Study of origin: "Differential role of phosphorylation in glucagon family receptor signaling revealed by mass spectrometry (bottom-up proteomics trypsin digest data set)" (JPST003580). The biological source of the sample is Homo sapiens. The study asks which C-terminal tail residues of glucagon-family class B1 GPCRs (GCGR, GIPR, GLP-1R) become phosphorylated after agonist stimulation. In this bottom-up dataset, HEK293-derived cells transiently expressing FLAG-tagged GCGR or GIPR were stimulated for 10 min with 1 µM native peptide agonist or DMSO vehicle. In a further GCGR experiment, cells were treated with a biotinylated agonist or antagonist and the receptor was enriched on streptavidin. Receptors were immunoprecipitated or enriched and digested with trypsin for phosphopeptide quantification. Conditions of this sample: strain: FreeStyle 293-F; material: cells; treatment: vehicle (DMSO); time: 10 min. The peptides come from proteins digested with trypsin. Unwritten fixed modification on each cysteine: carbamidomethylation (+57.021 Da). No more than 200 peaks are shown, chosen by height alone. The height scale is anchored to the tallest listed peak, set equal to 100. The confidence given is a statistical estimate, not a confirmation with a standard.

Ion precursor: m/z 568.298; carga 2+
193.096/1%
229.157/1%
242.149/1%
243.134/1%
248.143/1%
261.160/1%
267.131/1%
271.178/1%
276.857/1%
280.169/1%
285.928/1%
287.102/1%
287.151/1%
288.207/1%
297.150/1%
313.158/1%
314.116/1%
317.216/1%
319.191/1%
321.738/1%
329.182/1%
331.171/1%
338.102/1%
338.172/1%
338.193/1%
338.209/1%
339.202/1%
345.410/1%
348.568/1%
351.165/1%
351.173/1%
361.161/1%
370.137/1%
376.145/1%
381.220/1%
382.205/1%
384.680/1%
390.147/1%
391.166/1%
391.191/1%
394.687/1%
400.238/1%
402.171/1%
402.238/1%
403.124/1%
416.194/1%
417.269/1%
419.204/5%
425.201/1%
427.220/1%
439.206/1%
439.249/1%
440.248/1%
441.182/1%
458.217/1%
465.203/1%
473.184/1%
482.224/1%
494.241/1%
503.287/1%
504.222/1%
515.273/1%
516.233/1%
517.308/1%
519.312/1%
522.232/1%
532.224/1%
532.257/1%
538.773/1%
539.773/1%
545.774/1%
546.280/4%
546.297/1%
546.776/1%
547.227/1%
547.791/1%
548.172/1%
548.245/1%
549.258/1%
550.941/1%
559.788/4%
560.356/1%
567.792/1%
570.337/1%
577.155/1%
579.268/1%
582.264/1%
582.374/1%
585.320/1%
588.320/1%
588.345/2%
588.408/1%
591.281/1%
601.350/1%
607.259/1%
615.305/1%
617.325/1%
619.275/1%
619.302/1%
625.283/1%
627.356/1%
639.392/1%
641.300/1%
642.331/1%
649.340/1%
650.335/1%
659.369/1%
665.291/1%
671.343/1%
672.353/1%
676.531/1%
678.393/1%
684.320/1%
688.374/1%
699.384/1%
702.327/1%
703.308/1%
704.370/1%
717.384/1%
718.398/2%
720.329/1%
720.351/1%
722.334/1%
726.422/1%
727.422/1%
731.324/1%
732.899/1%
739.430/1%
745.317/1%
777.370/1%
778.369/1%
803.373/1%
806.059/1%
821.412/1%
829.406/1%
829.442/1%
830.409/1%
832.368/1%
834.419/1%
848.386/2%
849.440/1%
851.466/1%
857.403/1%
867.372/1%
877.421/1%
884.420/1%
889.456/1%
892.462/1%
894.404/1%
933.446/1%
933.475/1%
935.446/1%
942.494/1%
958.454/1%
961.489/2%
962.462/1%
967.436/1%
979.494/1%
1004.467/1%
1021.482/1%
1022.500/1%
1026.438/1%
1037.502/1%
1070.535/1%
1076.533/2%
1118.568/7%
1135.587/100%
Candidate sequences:
1. RFDEATQLR (prob. 90%)
Mods: none; Molecular formula: C48H78N16O16; Calculated monoisotopic mass: 1134.5782 Da; Bond coverage: 7 of 8; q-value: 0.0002
Peak labels:
y2-NH3: 271.178
b2-NH3: 287.151
y2: 288.207
b3-NH3: 402.171
b3: 419.204
y4: 517.308
b4: 548.245
precursor-NH3++: 559.788
y5-H2O: 570.337
y5: 588.345
b5: 619.275
y6-H2O: 699.384
b6-H2O: 702.327
b6-NH3: 703.308
y6: 717.384
b6: 720.329
b7: 848.386
a8: 933.475
b8: 961.489
y8-NH3: 962.462
y8: 979.494
precursor: 1135.587